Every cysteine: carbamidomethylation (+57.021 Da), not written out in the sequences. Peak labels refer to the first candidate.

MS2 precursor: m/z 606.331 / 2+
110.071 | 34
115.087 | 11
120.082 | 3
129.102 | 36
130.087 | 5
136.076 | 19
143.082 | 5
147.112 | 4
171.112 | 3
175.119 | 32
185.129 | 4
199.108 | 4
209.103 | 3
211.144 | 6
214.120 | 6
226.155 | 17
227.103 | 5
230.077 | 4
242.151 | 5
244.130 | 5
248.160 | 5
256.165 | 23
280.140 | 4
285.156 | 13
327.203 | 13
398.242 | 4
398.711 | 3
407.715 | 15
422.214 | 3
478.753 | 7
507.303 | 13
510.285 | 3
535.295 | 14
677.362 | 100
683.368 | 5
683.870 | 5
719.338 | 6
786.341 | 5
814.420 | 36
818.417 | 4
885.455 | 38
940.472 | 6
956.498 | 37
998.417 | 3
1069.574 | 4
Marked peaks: 175.119 y1 +R; 677.362 y5; 814.420 y6 +H; 407.715 y6^2; 885.455 y7 +A; 956.498 y8 +A; 478.753 y8^2; 1069.574 y9 +I; 143.082 b2 +AA; 256.165 b3 +I; 327.203 b4 +A; 398.242 b5 +A; 535.295 b6 +H; 398.711 y6-H2O^2; 115.087 a2; 507.303 a6; 185.129 internal AI; 209.103 internal AH; 211.144 internal PL; 280.140 internal AAH; 110.071 Imm-H; 136.076 Imm-Y
Top candidate: AAIAAHPLYER
How sure: 99%
Alternatives: none found
Mods: none
Formula: C55H86N16O15
Intensity explained: 73%
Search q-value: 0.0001
Precursor neutral mass: 1210.647 Da

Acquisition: Proteins were subjected to digestion with trypsin. The mass spectrometer used for acquisition was Q Exactive.